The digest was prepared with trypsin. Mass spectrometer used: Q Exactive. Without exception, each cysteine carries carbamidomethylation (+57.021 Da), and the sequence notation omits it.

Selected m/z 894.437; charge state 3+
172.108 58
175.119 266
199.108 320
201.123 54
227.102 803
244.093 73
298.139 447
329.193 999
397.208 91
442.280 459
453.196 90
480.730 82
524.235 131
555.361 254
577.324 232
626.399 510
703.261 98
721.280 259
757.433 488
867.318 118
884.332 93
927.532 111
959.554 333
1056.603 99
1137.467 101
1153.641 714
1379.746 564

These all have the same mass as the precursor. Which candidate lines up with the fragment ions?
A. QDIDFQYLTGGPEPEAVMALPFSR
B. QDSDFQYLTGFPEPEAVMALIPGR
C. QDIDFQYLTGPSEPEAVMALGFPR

The answer is B.

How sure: secure, 99%
Labelled peaks: 175.119 y1; 199.108 int. PE-28; 227.102 int. PE; 244.093 b2; 298.139 int. PEA; 329.193 y3; 397.208 int. PEAV; 442.280 y4; 453.196 int. PEPE; 524.235 int. PEPEA; 555.361 y5; 577.324 y11(2+); 626.399 y6; 703.261 b6-18; 721.280 b6; 757.433 y7; 867.318 b7-17; 1153.641 y11; 1379.746 y13